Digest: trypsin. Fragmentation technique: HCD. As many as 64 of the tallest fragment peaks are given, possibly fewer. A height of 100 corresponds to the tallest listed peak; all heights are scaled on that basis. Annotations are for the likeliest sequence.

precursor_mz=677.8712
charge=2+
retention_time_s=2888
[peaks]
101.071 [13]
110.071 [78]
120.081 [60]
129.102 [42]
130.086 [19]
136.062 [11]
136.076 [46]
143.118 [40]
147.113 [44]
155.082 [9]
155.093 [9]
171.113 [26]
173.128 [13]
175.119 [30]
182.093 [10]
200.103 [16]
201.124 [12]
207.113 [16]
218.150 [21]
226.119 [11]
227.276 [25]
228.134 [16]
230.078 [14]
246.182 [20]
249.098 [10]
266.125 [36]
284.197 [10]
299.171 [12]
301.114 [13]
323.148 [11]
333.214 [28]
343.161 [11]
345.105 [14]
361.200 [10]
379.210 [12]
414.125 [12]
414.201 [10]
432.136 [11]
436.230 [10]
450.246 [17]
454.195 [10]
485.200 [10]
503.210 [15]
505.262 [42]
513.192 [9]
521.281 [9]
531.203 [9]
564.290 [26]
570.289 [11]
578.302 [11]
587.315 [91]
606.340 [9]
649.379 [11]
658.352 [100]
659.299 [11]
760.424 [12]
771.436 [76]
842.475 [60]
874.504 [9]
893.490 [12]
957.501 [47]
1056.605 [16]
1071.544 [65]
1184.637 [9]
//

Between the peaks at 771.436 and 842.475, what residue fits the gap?
It works out to 71.039, which fits alanine (A) (residue mass 71.037).

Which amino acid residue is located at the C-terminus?
Arginine (R)

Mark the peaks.
175.119 y1
587.315 y5
658.352 y6
771.436 y7
842.475 y8
957.501 y9
1071.544 y10
1184.637 y11
171.113 b2
284.197 b3
570.289 y5-NH3
143.118 a2
301.114 internal NDA
343.161 internal LND
414.201 internal LNDA

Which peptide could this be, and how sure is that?
GLLNDALAPVSER
Chance of being right: 99%

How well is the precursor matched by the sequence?
Calc. m/z 677.8699, error +1.9 ppm.

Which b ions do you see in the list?
b2 and b3.